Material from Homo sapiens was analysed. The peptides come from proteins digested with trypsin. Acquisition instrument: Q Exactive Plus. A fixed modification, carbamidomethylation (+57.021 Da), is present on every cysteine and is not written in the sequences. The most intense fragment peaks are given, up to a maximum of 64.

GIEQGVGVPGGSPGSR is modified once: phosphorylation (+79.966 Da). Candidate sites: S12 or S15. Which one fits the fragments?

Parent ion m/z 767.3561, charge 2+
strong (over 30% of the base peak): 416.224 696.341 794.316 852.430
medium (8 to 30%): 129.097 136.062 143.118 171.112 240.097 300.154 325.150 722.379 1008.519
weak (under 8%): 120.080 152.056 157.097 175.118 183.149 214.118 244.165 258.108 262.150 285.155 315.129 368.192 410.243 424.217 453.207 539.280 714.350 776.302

The evidence from y2 at 262.150 and y4 at 416.224 fits S12 and not S15. The site of modification is S12; the peptide is GIEQGVGVPGGS[+79.9663]PGSR.

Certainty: confident
Labelled peaks: 175.12 [y1], 262.15 [y2], 416.22 [y4], 794.32 [y8], 171.11 [b2], 300.15 [b3], 696.34 [y8-H3PO4], 776.30 [y8-H2O], 852.43 [y10-H3PO4], 1008.52 [y12-H3PO4], 722.38 [b8-H2O], 143.12 [a2], 157.10 [int(GV)], 214.12 [int(GVG)], 240.10 [int(EQ-H2O)], 258.11 [int(EQ)], 285.16 [int(QGV)], 315.13 [int(EQG)]